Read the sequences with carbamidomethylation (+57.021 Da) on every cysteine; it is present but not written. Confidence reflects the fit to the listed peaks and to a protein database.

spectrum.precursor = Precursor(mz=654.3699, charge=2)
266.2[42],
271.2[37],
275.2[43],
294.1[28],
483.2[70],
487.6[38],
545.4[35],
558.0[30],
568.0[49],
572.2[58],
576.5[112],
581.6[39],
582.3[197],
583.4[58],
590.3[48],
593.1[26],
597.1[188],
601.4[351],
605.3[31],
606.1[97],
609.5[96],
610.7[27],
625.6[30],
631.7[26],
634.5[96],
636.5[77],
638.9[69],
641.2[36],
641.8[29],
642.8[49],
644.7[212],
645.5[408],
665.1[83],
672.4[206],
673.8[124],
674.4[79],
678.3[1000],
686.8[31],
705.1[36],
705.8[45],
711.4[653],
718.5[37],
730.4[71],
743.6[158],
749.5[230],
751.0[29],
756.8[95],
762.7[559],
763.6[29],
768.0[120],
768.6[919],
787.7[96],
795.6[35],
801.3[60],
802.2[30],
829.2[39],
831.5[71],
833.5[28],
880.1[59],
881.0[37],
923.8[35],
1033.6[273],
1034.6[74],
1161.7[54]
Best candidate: LRDGYLLSDKK
How sure: 90%
Precursor mass error: +0.6 ppm
Explained intensity: 13%
Bond coverage: 5 of 10
Measured neutral mass: 1306.725 Da
Residues the ladder does not order: L1-Y5, S8-D9
Peaks accounted for: y2 275.2, y5 590.3, b5 605.3, b6 718.5, b7 831.5, b9 1033.6, b10 1161.7, parent-H2O²⁺ 645.5, b9+i 1034.6

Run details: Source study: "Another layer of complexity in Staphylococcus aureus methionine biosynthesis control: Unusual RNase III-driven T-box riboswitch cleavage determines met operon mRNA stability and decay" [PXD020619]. The material is from Staphylococcus aureus subsp. aureus str. Newman. Sample conditions: strain: Newman; material: cells; medium: chemically defined medium without methionine; treatment: methionine addition after methionine deprivation; dose: 10 mM methionine; time: 240 min after methionine addition; method: Orbitrap Elite, label-free. enzyme=trypsin. Fragmentation mode: CID. Fragments were measured at unit resolution, so match them within 0.5 m/z.